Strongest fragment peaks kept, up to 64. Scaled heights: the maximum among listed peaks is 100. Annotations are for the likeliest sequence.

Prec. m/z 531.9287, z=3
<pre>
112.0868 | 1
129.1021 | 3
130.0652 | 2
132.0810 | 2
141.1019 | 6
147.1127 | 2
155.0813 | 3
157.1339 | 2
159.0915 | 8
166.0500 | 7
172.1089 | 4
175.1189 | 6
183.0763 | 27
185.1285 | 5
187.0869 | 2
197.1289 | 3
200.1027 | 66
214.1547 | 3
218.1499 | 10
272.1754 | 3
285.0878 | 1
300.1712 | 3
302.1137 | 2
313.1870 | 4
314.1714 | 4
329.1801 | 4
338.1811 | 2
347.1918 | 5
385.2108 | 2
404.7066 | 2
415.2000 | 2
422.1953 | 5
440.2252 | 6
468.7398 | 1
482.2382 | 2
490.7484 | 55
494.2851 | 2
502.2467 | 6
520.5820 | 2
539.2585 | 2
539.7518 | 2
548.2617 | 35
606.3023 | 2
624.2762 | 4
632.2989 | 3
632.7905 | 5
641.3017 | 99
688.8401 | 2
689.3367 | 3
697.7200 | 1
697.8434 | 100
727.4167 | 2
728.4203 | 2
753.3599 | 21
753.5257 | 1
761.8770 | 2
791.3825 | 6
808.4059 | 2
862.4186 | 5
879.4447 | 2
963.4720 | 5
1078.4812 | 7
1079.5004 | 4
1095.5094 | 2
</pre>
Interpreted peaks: 697.8434 = y11++, 641.3017 = y10++, 200.1027 = b2, 490.7484 = y8++, 548.2617 = y9++, 183.0763 = b2-NH3, 753.3599 = y12-NH3++, 159.0915 = immonium W, 1078.4812 = y9-NH3, 175.1189 = y1, 791.3825 = y6-NH3, 440.2252 = y7++, 632.7905 = y10-NH3++, 862.4186 = y7-NH3, 963.4720 = y8-NH3, 313.1870 = b3, 172.1089 = a2, 632.2989 = y10-H2O++, 689.3367 = y11-NH3++, 272.1754 = int. IW-CO, 300.1712 = int. IW, 688.8401 = y11-H2O++, 808.4059 = y6, 539.2585 = y9-H2O++, 338.1811 = y2, 302.1137 = int. WD, 1095.5094 = y9, 494.2851 = y3, 539.7518 = y9-NH3++, 761.8770 = y12++, 879.4447 = y7, 404.7066 = y6++, 482.2382 = b4-NH3, 606.3023 = y4-NH3, 415.2000 = int. IWD, 112.0868 = immonium R-NH3
Peptide call: AQIWDTAGQERYR
Estimated confidence: 99%
Modifications: none
Molecular formula: C69H104N22O22
Monoisotopic mass: 1592.7696 Da
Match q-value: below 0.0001
Stretches of unproven order: G8-E10

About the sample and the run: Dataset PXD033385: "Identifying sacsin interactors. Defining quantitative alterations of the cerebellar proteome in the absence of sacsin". Species in the dataset: Homo sapiens and Mus musculus. The sample: strain: C57BL/6; material: cerebellum; genotype: wild type; extract: whole tissue lysate (8 M urea); method: Orbitrap Exploris 480. The proteins were cleaved with trypsin. The peptide ions were fragmented by HCD.